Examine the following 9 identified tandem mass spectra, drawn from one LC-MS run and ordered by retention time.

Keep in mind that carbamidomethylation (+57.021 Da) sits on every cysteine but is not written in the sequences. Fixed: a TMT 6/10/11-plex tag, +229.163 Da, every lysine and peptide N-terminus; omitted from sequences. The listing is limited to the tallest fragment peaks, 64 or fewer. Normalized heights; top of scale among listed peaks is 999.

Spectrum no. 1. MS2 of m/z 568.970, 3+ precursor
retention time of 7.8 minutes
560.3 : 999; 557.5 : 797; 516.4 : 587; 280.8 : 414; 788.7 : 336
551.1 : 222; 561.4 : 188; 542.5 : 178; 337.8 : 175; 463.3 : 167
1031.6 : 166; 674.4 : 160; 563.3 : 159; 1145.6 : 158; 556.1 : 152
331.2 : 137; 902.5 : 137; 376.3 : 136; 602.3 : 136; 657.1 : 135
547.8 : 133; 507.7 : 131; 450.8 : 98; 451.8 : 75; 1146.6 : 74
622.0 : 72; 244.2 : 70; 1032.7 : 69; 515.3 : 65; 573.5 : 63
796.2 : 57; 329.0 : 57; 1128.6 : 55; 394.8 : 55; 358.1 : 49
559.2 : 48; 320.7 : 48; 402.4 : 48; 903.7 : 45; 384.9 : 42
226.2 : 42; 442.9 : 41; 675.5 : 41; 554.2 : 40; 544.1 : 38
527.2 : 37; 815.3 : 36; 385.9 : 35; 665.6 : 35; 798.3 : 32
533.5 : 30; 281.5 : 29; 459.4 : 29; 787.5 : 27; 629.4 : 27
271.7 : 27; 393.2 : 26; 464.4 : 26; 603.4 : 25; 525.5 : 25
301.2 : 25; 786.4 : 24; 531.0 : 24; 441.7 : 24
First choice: TPSSWNENPSK
Confidence in the match: secure, 99%
Calculated monoisotopic mass: 1703.8884 Da | Source protein: Trinucleotide repeat-containing gene 6B protein (TNRC6B, Q9UPQ9) | Neutral mass: 1703.888 Da
Peak annotations:
560.3 : 999 [y(3)]; 557.5 : 797 [none]; 516.4 : 587 [b(7) 2+]; 280.8 : 414 [y(3) 2+]; 788.7 : 336 [none]
551.1 : 222 [none]; 561.4 : 188 [y(3) M+1]; 542.5 : 178 [y(3)-H2O]; 337.8 : 175 [y(4) 2+]; 463.3 : 167 [y(2)]
1031.6 : 166 [b(7)]; 674.4 : 160 [y(4)]; 563.3 : 159 [prec-H2O 3+]; 1145.6 : 158 [b(8)]; 556.1 : 152 [none]
331.2 : 137 [b(1)]; 902.5 : 137 [b(6)]; 376.3 : 136 [y(1)]; 602.3 : 136 [b(4)]; 657.1 : 135 [none]
547.8 : 133 [none]; 507.7 : 131 [b(7)-H2O 2+ or b(7)-NH3 2+]; 450.8 : 98 [none]; 451.8 : 75 [none]; 1146.6 : 74 [b(8) M+1]
622.0 : 72 [none]; 244.2 : 70 [none]; 1032.7 : 69 [b(7) M+1]; 515.3 : 65 [b(3)]; 573.5 : 63 [none]
796.2 : 57 [none]; 329.0 : 57 [none]; 1128.6 : 55 [b(8)-NH3]; 394.8 : 55 [b(5) 2+]; 358.1 : 49 [none]
559.2 : 48 [none]; 320.7 : 48 [none]; 402.4 : 48 [y(5) 2+]; 903.7 : 45 [none]; 384.9 : 42 [none]
226.2 : 42 [none]; 442.9 : 41 [none]; 675.5 : 41 [y(4) M+1]; 554.2 : 40 [none]; 544.1 : 38 [none]
527.2 : 37 [none]; 815.3 : 36 [none]; 385.9 : 35 [none]; 665.6 : 35 [none]; 798.3 : 32 [none]
533.5 : 30 [none]; 281.5 : 29 [none]; 459.4 : 29 [y(6) 2+]; 787.5 : 27 [none]; 629.4 : 27 [none]
271.7 : 27 [none]; 393.2 : 26 [none]; 464.4 : 26 [y(2) M+1]; 603.4 : 25 [b(4) M+1]; 525.5 : 25 [none]
301.2 : 25 [none]; 786.4 : 24 [y(5)-NH3]; 531.0 : 24 [none]; 441.7 : 24 [none]

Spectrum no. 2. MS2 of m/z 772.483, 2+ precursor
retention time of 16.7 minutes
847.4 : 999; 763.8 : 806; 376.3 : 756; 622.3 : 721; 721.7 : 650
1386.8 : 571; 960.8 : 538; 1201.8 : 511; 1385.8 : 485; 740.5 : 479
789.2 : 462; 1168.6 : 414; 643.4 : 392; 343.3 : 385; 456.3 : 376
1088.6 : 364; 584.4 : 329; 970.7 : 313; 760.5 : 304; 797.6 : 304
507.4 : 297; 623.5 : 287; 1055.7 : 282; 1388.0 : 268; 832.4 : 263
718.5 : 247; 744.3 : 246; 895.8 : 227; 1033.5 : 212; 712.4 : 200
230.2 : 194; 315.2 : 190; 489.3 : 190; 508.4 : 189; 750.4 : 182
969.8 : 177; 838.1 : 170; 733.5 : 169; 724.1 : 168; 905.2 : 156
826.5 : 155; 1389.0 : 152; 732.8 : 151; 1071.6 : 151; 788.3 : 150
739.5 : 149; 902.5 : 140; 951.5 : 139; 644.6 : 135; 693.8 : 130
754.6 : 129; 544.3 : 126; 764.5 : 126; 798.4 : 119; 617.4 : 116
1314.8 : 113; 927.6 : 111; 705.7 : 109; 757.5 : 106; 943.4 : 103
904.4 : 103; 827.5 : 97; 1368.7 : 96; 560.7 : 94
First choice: LLQQNTQLK
Confidence in the match: secure, 99%
Calculated monoisotopic mass: 1542.9499 Da | Source protein: Transcription factor AP-4 (TFAP4, Q01664) | Neutral mass: 1542.951 Da
Peak annotations:
847.4 : 999 [none]; 763.8 : 806 [prec-H2O 2+]; 376.3 : 756 [y(1)]; 622.3 : 721 [none]; 721.7 : 650 [none]
1386.8 : 571 [none]; 960.8 : 538 [none]; 1201.8 : 511 [y(8)]; 1385.8 : 485 [none]; 740.5 : 479 [none]
789.2 : 462 [none]; 1168.6 : 414 [b(8)]; 643.4 : 392 [none]; 343.3 : 385 [b(1)]; 456.3 : 376 [b(2)]
1088.6 : 364 [y(7)]; 584.4 : 329 [b(3)]; 970.7 : 313 [none]; 760.5 : 304 [none]; 797.6 : 304 [none]
507.4 : 297 [none]; 623.5 : 287 [none]; 1055.7 : 282 [b(7)]; 1388.0 : 268 [none]; 832.4 : 263 [y(5)]
718.5 : 247 [y(4)]; 744.3 : 246 [none]; 895.8 : 227 [none]; 1033.5 : 212 [none]; 712.4 : 200 [b(4)]
230.2 : 194 [none]; 315.2 : 190 [a(1)]; 489.3 : 190 [y(2)]; 508.4 : 189 [none]; 750.4 : 182 [none]
969.8 : 177 [none]; 838.1 : 170 [none]; 733.5 : 169 [none]; 724.1 : 168 [none]; 905.2 : 156 [none]
826.5 : 155 [b(5)]; 1389.0 : 152 [none]; 732.8 : 151 [none]; 1071.6 : 151 [y(7)-NH3]; 788.3 : 150 [none]
739.5 : 149 [none]; 902.5 : 140 [none]; 951.5 : 139 [none]; 644.6 : 135 [none]; 693.8 : 130 [none]
754.6 : 129 [none]; 544.3 : 126 [none]; 764.5 : 126 [none]; 798.4 : 119 [none]; 617.4 : 116 [y(3)]
1314.8 : 113 [none]; 927.6 : 111 [b(6)]; 705.7 : 109 [none]; 757.5 : 106 [none]; 943.4 : 103 [none]
904.4 : 103 [none]; 827.5 : 97 [b(5) M+1]; 1368.7 : 96 [none]; 560.7 : 94 [none]

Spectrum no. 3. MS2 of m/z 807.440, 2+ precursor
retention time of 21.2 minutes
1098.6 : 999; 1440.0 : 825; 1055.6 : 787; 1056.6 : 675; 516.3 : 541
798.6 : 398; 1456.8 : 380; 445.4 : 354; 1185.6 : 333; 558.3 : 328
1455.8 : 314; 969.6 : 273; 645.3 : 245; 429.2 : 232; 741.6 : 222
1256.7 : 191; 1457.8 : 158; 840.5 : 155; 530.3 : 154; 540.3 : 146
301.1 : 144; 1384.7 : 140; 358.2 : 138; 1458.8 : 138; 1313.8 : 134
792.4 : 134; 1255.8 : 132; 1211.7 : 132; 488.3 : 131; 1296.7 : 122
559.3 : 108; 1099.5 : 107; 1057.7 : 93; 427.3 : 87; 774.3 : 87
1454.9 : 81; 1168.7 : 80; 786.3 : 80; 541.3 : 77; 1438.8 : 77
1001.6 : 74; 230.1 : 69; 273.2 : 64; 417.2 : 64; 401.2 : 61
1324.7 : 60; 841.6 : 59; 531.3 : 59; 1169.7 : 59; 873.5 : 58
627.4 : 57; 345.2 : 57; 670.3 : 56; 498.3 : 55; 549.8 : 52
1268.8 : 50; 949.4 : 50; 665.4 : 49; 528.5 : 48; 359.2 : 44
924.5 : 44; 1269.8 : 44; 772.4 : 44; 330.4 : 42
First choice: AQSPGAVEEILDR
Confidence in the match: secure, 99%
Calculated monoisotopic mass: 1612.8623 Da | Source protein: BET1-like protein (BET1L, Q9NYM9) | Neutral mass: 1612.865 Da
Peak annotations:
1098.6 : 999 [y(10)]; 1440.0 : 825 [b(12)]; 1055.6 : 787 [none]; 1056.6 : 675 [none]; 516.3 : 541 [y(4) or b(3)]
798.6 : 398 [prec-H2O 2+]; 1456.8 : 380 [none]; 445.4 : 354 [none]; 1185.6 : 333 [y(11)]; 558.3 : 328 [none]
1455.8 : 314 [none]; 969.6 : 273 [b(8)]; 645.3 : 245 [y(5)]; 429.2 : 232 [b(2)]; 741.6 : 222 [none]
1256.7 : 191 [none]; 1457.8 : 158 [none]; 840.5 : 155 [b(7)]; 530.3 : 154 [none]; 540.3 : 146 [none]
301.1 : 144 [b(1)]; 1384.7 : 140 [none]; 358.2 : 138 [none]; 1458.8 : 138 [none]; 1313.8 : 134 [y(12)]
792.4 : 134 [none]; 1255.8 : 132 [none]; 1211.7 : 132 [b(10)]; 488.3 : 131 [a(3)]; 1296.7 : 122 [y(12)-NH3]
559.3 : 108 [none]; 1099.5 : 107 [y(10) M+1]; 1057.7 : 93 [none]; 427.3 : 87 [none]; 774.3 : 87 [y(6)]
1454.9 : 81 [none]; 1168.7 : 80 [y(11)-NH3]; 786.3 : 80 [none]; 541.3 : 77 [none]; 1438.8 : 77 [none]
1001.6 : 74 [y(9)]; 230.1 : 69 [none]; 273.2 : 64 [none]; 417.2 : 64 [none]; 401.2 : 61 [a(2)]
1324.7 : 60 [b(11)]; 841.6 : 59 [b(7) M+1]; 531.3 : 59 [none]; 1169.7 : 59 [y(11)-NH3 M+1]; 873.5 : 58 [y(7)]
627.4 : 57 [y(5)-H2O]; 345.2 : 57 [none]; 670.3 : 56 [b(5)]; 498.3 : 55 [none]; 549.8 : 52 [y(10) 2+]
1268.8 : 50 [none]; 949.4 : 50 [none]; 665.4 : 49 [none]; 528.5 : 48 [none]; 359.2 : 44 [none]
924.5 : 44 [none]; 1269.8 : 44 [none]; 772.4 : 44 [none]; 330.4 : 42 [none]

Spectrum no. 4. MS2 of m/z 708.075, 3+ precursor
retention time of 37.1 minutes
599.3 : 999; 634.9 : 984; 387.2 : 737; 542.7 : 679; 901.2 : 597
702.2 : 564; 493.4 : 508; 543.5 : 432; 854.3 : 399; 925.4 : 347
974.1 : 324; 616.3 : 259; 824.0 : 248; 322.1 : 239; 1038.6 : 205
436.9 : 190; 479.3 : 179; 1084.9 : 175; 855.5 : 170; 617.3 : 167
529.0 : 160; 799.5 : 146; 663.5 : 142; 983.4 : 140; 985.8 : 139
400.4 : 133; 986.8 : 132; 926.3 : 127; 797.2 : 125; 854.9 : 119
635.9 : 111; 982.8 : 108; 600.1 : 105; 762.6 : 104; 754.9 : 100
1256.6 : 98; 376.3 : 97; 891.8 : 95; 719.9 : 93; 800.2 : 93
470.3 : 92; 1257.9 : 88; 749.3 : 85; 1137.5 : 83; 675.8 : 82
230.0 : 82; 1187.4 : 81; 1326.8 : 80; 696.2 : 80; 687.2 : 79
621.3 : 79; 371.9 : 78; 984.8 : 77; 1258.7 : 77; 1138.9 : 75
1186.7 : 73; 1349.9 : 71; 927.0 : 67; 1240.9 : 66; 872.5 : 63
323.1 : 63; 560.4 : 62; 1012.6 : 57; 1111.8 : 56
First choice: KADVIVLAGTVCDFR
Confidence in the match: secure, 99%
Calculated monoisotopic mass: 2121.2022 Da | Source protein: 2-hydroxyacyl-CoA lyase 2 (ILVBL, A1L0T0) | Neutral mass: 2121.203 Da
Peak annotations:
599.3 : 999 [b(7) 2+]; 634.9 : 984 [b(8) 2+]; 387.2 : 737 [b(3) 2+]; 542.7 : 679 [b(6) 2+]; 901.2 : 597 [b(13) 2+]
702.2 : 564 [prec-H2O 3+]; 493.4 : 508 [b(5) 2+]; 543.5 : 432 [none]; 854.3 : 399 [y(7)]; 925.4 : 347 [y(8)]
974.1 : 324 [none]; 616.3 : 259 [none]; 824.0 : 248 [none]; 322.1 : 239 [y(2)]; 1038.6 : 205 [y(9)]
436.9 : 190 [b(4) 2+ or y(3)]; 479.3 : 179 [none]; 1084.9 : 175 [none]; 855.5 : 170 [b(4)-NH3]; 617.3 : 167 [none]
529.0 : 160 [none]; 799.5 : 146 [none]; 663.5 : 142 [b(9) 2+]; 983.4 : 140 [none]; 985.8 : 139 [b(5)]
400.4 : 133 [none]; 986.8 : 132 [none]; 926.3 : 127 [y(8) M+1]; 797.2 : 125 [y(6)]; 854.9 : 119 [none]
635.9 : 111 [none]; 982.8 : 108 [none]; 600.1 : 105 [none]; 762.6 : 104 [none]; 754.9 : 100 [none]
1256.6 : 98 [none]; 376.3 : 97 [none]; 891.8 : 95 [none]; 719.9 : 93 [none]; 800.2 : 93 [none]
470.3 : 92 [none]; 1257.9 : 88 [none]; 749.3 : 85 [none]; 1137.5 : 83 [y(10)]; 675.8 : 82 [y(12) 2+]
230.0 : 82 [none]; 1187.4 : 81 [none]; 1326.8 : 80 [none]; 696.2 : 80 [y(5)]; 687.2 : 79 [none]
621.3 : 79 [none]; 371.9 : 78 [none]; 984.8 : 77 [none]; 1258.7 : 77 [none]; 1138.9 : 75 [none]
1186.7 : 73 [none]; 1349.9 : 71 [y(12)]; 927.0 : 67 [none]; 1240.9 : 66 [none]; 872.5 : 63 [b(4)]
323.1 : 63 [none]; 560.4 : 62 [y(10)-H2O 2+]; 1012.6 : 57 [none]; 1111.8 : 56 [none]

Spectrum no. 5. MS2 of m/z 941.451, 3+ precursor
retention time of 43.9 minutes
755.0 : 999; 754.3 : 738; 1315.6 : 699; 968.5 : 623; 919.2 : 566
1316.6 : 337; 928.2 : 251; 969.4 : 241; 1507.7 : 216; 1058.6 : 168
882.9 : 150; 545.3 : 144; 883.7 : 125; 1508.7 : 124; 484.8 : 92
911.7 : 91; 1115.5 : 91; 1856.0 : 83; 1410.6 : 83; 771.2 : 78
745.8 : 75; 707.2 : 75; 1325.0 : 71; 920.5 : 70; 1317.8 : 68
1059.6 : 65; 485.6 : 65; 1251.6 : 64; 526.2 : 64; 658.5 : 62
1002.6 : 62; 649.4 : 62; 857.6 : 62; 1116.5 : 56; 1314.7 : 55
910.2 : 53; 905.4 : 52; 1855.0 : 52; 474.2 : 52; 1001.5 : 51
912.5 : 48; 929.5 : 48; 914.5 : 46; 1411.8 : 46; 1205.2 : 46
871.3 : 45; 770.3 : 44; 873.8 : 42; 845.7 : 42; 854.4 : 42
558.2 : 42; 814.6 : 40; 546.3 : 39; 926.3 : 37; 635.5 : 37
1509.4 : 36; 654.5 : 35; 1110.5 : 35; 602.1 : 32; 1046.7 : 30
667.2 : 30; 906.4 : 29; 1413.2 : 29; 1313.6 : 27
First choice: LMAPQSSGGPCPPPTFPGCQGFFR
Confidence in the match: secure, 99%
Calculated monoisotopic mass: 2821.3341 Da | Source protein: Codanin-1 (CDAN1, Q8IWY9) | Neutral mass: 2821.331 Da
Peak annotations:
755.0 : 999 [none]; 754.3 : 738 [y(13) 2+]; 1315.6 : 699 [b(11)]; 968.5 : 623 [y(8)]; 919.2 : 566 [b(16)-H2O 2+]
1316.6 : 337 [b(11) M+1]; 928.2 : 251 [b(16) 2+]; 969.4 : 241 [y(8) M+1]; 1507.7 : 216 [y(13)]; 1058.6 : 168 [b(9)]
882.9 : 150 [y(15) 2+]; 545.3 : 144 [b(3)]; 883.7 : 125 [none]; 1508.7 : 124 [y(13) M+1]; 484.8 : 92 [y(8) 2+]
911.7 : 91 [y(16) 2+]; 1115.5 : 91 [y(9)]; 1856.0 : 83 [none]; 1410.6 : 83 [y(12)]; 771.2 : 78 [none]
745.8 : 75 [none]; 707.2 : 75 [none]; 1325.0 : 71 [none]; 920.5 : 70 [none]; 1317.8 : 68 [none]
1059.6 : 65 [b(9) M+1]; 485.6 : 65 [none]; 1251.6 : 64 [none]; 526.2 : 64 [y(4)]; 658.5 : 62 [none]
1002.6 : 62 [none]; 649.4 : 62 [none]; 857.6 : 62 [b(6)]; 1116.5 : 56 [y(9) M+1]; 1314.7 : 55 [none]
910.2 : 53 [none]; 905.4 : 52 [none]; 1855.0 : 52 [b(16)]; 474.2 : 52 [b(2)]; 1001.5 : 51 [b(8)]
912.5 : 48 [none]; 929.5 : 48 [none]; 914.5 : 46 [none]; 1411.8 : 46 [y(12) M+1]; 1205.2 : 46 [none]
871.3 : 45 [y(7)]; 770.3 : 44 [none]; 873.8 : 42 [none]; 845.7 : 42 [none]; 854.4 : 42 [none]
558.2 : 42 [y(9) 2+]; 814.6 : 40 [none]; 546.3 : 39 [b(3) M+1]; 926.3 : 37 [none]; 635.5 : 37 [none]
1509.4 : 36 [none]; 654.5 : 35 [y(5)]; 1110.5 : 35 [none]; 602.1 : 32 [none]; 1046.7 : 30 [none]
667.2 : 30 [none]; 906.4 : 29 [none]; 1413.2 : 29 [none]; 1313.6 : 27 [y(11)]

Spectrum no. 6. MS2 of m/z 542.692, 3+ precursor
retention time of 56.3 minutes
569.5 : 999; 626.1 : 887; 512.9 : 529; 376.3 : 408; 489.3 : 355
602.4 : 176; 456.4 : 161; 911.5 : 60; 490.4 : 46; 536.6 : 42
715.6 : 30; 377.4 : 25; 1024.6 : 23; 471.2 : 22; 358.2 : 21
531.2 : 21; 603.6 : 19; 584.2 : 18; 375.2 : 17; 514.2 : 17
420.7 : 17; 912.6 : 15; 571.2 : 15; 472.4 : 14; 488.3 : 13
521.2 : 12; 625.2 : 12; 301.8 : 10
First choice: APITDIAIIIK
Confidence in the match: probable, 90%
Calculated monoisotopic mass: 1625.0533 Da | Source protein: DENN domain-containing protein 4C (DENND4C, Q5VZ89) | Neutral mass: 1625.054 Da
Peak annotations:
569.5 : 999 [b(9) 2+]; 626.1 : 887 [b(10) 2+]; 512.9 : 529 [b(8) 2+]; 376.3 : 408 [y(1)]; 489.3 : 355 [y(2)]
602.4 : 176 [y(3)]; 456.4 : 161 [b(7) 2+]; 911.5 : 60 [b(7)]; 490.4 : 46 [y(2) M+1]; 536.6 : 42 [prec-H2O 3+]
715.6 : 30 [y(4)]; 377.4 : 25 [y(1) M+1]; 1024.6 : 23 [b(8)]; 471.2 : 22 [none]; 358.2 : 21 [none]
531.2 : 21 [none]; 603.6 : 19 [y(3) M+1]; 584.2 : 18 [none]; 375.2 : 17 [none]; 514.2 : 17 [none]
420.7 : 17 [none]; 912.6 : 15 [b(7) M+1]; 571.2 : 15 [none]; 472.4 : 14 [none]; 488.3 : 13 [none]
521.2 : 12 [none]; 625.2 : 12 [none]; 301.8 : 10 [none]

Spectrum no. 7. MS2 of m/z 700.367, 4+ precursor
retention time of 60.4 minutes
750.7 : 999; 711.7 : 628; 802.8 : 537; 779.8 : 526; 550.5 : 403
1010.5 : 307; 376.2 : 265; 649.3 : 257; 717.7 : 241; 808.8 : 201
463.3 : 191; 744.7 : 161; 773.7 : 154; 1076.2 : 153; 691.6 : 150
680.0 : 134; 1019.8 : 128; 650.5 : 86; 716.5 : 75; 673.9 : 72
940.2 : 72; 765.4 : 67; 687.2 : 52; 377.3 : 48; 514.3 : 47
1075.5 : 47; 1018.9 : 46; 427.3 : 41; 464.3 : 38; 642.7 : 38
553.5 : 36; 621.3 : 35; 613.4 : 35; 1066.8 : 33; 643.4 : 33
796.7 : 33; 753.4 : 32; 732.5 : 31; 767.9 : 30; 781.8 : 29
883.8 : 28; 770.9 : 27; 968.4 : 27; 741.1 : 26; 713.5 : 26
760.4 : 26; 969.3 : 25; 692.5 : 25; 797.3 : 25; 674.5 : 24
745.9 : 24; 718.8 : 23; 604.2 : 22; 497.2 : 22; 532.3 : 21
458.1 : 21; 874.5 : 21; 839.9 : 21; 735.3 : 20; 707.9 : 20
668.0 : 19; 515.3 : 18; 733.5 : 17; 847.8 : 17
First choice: LDEHDFLGQFSCSLGTIVSSK
Confidence in the match: secure, 99%
Calculated monoisotopic mass: 2797.4362 Da | Source protein: Copine-2 (CPNE2, Q96FN4) | Neutral mass: 2797.439 Da
Peak annotations:
750.7 : 999 [none]; 711.7 : 628 [none]; 802.8 : 537 [none]; 779.8 : 526 [none]; 550.5 : 403 [y(3) or b(7) 2+]
1010.5 : 307 [b(16)-H2O 2+ or b(16)-NH3 2+]; 376.2 : 265 [y(1)]; 649.3 : 257 [y(4)]; 717.7 : 241 [none]; 808.8 : 201 [none]
463.3 : 191 [y(2)]; 744.7 : 161 [none]; 773.7 : 154 [none]; 1076.2 : 153 [none]; 691.6 : 150 [none]
680.0 : 134 [none]; 1019.8 : 128 [none]; 650.5 : 86 [y(4) M+1]; 716.5 : 75 [b(10) 2+]; 673.9 : 72 [none]
940.2 : 72 [none]; 765.4 : 67 [none]; 687.2 : 52 [none]; 377.3 : 48 [y(1) M+1]; 514.3 : 47 [none]
1075.5 : 47 [b(17) 2+]; 1018.9 : 46 [none]; 427.3 : 41 [none]; 464.3 : 38 [y(2) M+1]; 642.7 : 38 [none]
553.5 : 36 [none]; 621.3 : 35 [none]; 613.4 : 35 [none]; 1066.8 : 33 [none]; 643.4 : 33 [none]
796.7 : 33 [none]; 753.4 : 32 [none]; 732.5 : 31 [none]; 767.9 : 30 [none]; 781.8 : 29 [none]
883.8 : 28 [none]; 770.9 : 27 [none]; 968.4 : 27 [none]; 741.1 : 26 [none]; 713.5 : 26 [none]
760.4 : 26 [none]; 969.3 : 25 [none]; 692.5 : 25 [none]; 797.3 : 25 [none]; 674.5 : 24 [none]
745.9 : 24 [none]; 718.8 : 23 [none]; 604.2 : 22 [none]; 497.2 : 22 [none]; 532.3 : 21 [y(3)-H2O]
458.1 : 21 [none]; 874.5 : 21 [none]; 839.9 : 21 [b(12) 2+]; 735.3 : 20 [none]; 707.9 : 20 [none]
668.0 : 19 [none]; 515.3 : 18 [none]; 733.5 : 17 [none]; 847.8 : 17 [none]

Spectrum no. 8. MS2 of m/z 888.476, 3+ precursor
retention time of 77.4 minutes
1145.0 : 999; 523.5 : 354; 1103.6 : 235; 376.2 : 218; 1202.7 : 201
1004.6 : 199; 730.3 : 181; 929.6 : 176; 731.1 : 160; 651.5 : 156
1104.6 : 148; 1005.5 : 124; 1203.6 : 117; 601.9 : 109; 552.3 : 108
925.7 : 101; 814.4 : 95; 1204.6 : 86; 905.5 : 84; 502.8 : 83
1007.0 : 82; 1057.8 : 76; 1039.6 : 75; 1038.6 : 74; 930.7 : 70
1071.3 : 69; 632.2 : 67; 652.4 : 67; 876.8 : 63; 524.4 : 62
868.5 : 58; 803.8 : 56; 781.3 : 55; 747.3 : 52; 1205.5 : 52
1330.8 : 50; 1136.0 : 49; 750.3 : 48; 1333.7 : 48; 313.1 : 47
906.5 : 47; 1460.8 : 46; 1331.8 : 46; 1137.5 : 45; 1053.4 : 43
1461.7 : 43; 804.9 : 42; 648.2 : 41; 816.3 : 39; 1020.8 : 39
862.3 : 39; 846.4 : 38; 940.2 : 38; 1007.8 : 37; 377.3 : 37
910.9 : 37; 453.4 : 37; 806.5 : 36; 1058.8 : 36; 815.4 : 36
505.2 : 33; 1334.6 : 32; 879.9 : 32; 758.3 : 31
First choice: SVDNLFVVVQEFQDYQFK
Confidence in the match: secure, 99%
Calculated monoisotopic mass: 2662.4048 Da | Source protein: tRNA (guanine(6)-N(2))-methyltransferase THUMP3 (THUMPD3, Q9BV44) | Neutral mass: 2662.406 Da
Peak annotations:
1145.0 : 999 [b(17) 2+]; 523.5 : 354 [y(2)]; 1103.6 : 235 [b(8)]; 376.2 : 218 [y(1)]; 1202.7 : 201 [b(9)]
1004.6 : 199 [b(7)]; 730.3 : 181 [b(11) 2+ or a(5)]; 929.6 : 176 [y(5)]; 731.1 : 160 [none]; 651.5 : 156 [y(3)]
1104.6 : 148 [b(8) M+1]; 1005.5 : 124 [b(7) M+1]; 1203.6 : 117 [b(9) M+1]; 601.9 : 109 [b(9) 2+]; 552.3 : 108 [b(8) 2+]
925.7 : 101 [b(14) 2+]; 814.4 : 95 [y(4)]; 1204.6 : 86 [y(7)]; 905.5 : 84 [b(6)]; 502.8 : 83 [b(7) 2+]
1007.0 : 82 [b(15) 2+]; 1057.8 : 76 [none]; 1039.6 : 75 [none]; 1038.6 : 74 [none]; 930.7 : 70 [y(5) M+1]
1071.3 : 69 [none]; 632.2 : 67 [none]; 652.4 : 67 [y(3) M+1]; 876.8 : 63 [none]; 524.4 : 62 [y(2) M+1]
868.5 : 58 [none]; 803.8 : 56 [b(12) 2+]; 781.3 : 55 [none]; 747.3 : 52 [none]; 1205.5 : 52 [y(7) M+1]
1330.8 : 50 [b(10)]; 1136.0 : 49 [none]; 750.3 : 48 [none]; 1333.7 : 48 [y(8)]; 313.1 : 47 [none]
906.5 : 47 [b(6) M+1]; 1460.8 : 46 [none]; 1331.8 : 46 [b(10) M+1]; 1137.5 : 45 [none]; 1053.4 : 43 [none]
1461.7 : 43 [none]; 804.9 : 42 [none]; 648.2 : 41 [none]; 816.3 : 39 [none]; 1020.8 : 39 [none]
862.3 : 39 [none]; 846.4 : 38 [none]; 940.2 : 38 [none]; 1007.8 : 37 [none]; 377.3 : 37 [y(1) M+1]
910.9 : 37 [none]; 453.4 : 37 [none]; 806.5 : 36 [none]; 1058.8 : 36 [none]; 815.4 : 36 [y(4) M+1]
505.2 : 33 [none]; 1334.6 : 32 [y(8) M+1]; 879.9 : 32 [y(12) 2+]; 758.3 : 31 [b(5)]

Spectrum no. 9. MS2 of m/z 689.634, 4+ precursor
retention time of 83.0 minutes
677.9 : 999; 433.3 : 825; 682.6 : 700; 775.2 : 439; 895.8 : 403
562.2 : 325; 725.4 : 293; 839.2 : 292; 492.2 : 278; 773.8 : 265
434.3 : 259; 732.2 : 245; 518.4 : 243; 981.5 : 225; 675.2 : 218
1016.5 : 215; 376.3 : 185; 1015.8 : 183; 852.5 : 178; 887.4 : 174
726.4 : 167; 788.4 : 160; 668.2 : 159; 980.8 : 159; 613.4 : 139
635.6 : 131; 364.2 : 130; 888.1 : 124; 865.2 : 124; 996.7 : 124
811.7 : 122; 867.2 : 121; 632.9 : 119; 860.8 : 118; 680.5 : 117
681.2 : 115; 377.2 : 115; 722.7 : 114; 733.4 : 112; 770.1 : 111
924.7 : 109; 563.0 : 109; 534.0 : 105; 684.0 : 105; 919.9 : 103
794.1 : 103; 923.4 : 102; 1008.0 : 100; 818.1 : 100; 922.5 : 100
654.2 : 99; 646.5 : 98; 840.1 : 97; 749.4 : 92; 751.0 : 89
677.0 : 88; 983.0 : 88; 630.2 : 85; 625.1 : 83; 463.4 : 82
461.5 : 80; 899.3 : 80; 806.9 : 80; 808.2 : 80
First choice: EYTEGLLDNVTVLIGIAYEGK
Confidence in the match: probable, 90%
Calculated monoisotopic mass: 2754.5097 Da | Source protein: 3'(2'),5'-bisphosphate nucleotidase 1 (BPNT1, O95861) | Neutral mass: 2754.507 Da
Peak annotations:
677.9 : 999 [none]; 433.3 : 825 [y(2)]; 682.6 : 700 [b(10) 2+]; 775.2 : 439 [none]; 895.8 : 403 [b(14) 2+]
562.2 : 325 [y(3)]; 725.4 : 293 [y(4)]; 839.2 : 292 [b(13) 2+]; 492.2 : 278 [none]; 773.8 : 265 [none]
434.3 : 259 [y(2) M+1]; 732.2 : 245 [none]; 518.4 : 243 [none]; 981.5 : 225 [none]; 675.2 : 218 [none]
1016.5 : 215 [none]; 376.3 : 185 [y(1)]; 1015.8 : 183 [none]; 852.5 : 178 [none]; 887.4 : 174 [none]
726.4 : 167 [y(4) M+1]; 788.4 : 160 [none]; 668.2 : 159 [none]; 980.8 : 159 [b(16) 2+]; 613.4 : 139 [none]
635.6 : 131 [none]; 364.2 : 130 [none]; 888.1 : 124 [none]; 865.2 : 124 [none]; 996.7 : 124 [none]
811.7 : 122 [none]; 867.2 : 121 [none]; 632.9 : 119 [none]; 860.8 : 118 [none]; 680.5 : 117 [none]
681.2 : 115 [none]; 377.2 : 115 [none]; 722.7 : 114 [none]; 733.4 : 112 [none]; 770.1 : 111 [none]
924.7 : 109 [none]; 563.0 : 109 [none]; 534.0 : 105 [none]; 684.0 : 105 [none]; 919.9 : 103 [none]
794.1 : 103 [none]; 923.4 : 102 [none]; 1008.0 : 100 [none]; 818.1 : 100 [none]; 922.5 : 100 [b(6)]
654.2 : 99 [none]; 646.5 : 98 [y(10) 2+]; 840.1 : 97 [none]; 749.4 : 92 [none]; 751.0 : 89 [none]
677.0 : 88 [none]; 983.0 : 88 [none]; 630.2 : 85 [none]; 625.1 : 83 [none]; 463.4 : 82 [none]
461.5 : 80 [none]; 899.3 : 80 [none]; 806.9 : 80 [none]; 808.2 : 80 [none]

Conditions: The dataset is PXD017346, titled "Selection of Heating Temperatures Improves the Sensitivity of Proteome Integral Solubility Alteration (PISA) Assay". The sample material stems from Homo sapiens. The sample: material: cell line lysate. Digestion: trypsin. Peptides were fragmented with CID and the spectra were recorded on Orbitrap Fusion. Fragment tolerance: 0.5 m/z.